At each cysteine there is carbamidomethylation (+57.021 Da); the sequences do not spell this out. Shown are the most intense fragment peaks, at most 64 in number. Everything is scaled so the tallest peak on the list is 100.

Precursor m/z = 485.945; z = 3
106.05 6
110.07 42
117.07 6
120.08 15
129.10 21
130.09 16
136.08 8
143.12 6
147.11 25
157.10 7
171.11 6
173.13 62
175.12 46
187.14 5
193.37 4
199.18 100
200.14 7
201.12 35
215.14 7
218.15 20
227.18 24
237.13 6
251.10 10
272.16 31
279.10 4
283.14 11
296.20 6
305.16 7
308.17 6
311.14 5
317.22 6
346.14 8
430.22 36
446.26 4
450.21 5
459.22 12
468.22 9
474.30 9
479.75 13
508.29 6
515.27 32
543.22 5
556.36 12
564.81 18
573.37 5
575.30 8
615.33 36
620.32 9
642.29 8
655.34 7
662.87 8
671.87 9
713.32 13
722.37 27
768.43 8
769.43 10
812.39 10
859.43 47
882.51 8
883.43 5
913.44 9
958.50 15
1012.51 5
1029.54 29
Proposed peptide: LLTVAVHFEEVAK - 0.99
PTMs: none
Formula: C68H110N16O19
Intensity explained: 67%
Cleavages seen: 12 of 12
Stretches of unproven order: none
Annotated peaks: 110.07 is imm H, 120.08 is imm F, 129.10 is y1-H2O, 130.09 is y1-NH3, 143.12 is int(VA-CO), 147.11 is y1, 171.11 is int(VA), 187.14 is int(LT-CO), 199.18 is a2, 200.14 is y2-H2O, 201.12 is y2-NH3, 215.14 is int(LT), 218.15 is y2, 227.18 is b2, 237.13 is int(VH), 272.16 is int(TVA), 308.17 is int(AVH), 317.22 is y3, 430.22 is y7^2, 446.26 is y4, 479.75 is y8^2, 515.27 is y9^2, 543.22 is int(HFEE), 564.81 is y10^2, 575.30 is y5, 615.33 is y11^2, 662.87 is y12-H2O^2, 671.87 is y12^2, 722.37 is y6, 859.43 is y7, 958.50 is y8, 1012.51 is y9-NH3, 1029.54 is y9

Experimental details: Sample source (organism): Homo sapiens. Sample details: material: blood plasma. Fragmentation was carried out by HCD.